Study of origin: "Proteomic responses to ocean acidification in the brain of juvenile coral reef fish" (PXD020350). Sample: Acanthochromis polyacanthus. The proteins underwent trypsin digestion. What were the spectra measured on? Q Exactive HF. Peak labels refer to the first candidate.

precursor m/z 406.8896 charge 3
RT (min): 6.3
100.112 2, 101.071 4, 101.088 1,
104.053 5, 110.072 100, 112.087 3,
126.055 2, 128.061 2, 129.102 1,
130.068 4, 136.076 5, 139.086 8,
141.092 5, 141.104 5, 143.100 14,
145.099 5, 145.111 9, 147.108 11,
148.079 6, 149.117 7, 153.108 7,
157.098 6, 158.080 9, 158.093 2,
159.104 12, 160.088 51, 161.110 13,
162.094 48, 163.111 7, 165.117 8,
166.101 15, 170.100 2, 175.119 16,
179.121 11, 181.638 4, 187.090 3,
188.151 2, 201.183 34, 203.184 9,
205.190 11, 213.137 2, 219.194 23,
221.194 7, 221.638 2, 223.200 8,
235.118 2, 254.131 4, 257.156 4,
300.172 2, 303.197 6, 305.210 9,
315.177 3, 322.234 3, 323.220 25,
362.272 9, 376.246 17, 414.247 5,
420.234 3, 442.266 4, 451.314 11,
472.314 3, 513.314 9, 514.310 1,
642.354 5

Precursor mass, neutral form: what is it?
The expression (m/z − 1.00728) × 3 evaluates to 1217.647 Da.

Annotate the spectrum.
[(104.053, "imm. M"), (110.072, "imm. H"), (112.087, "imm. R-NH3"), (158.093, "y1-NH3"), (175.119, "y1"), (257.156, "b2²⁺"), (305.210, "tag ion"), (315.177, "y3-CH4SO"), (376.246, "b1"), (414.247, "y4-CH4SO"), (513.314, "b2"), (642.354, "b3")]

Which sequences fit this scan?
* (itraq8)-AHEVVGM(ox)R [fairly confident]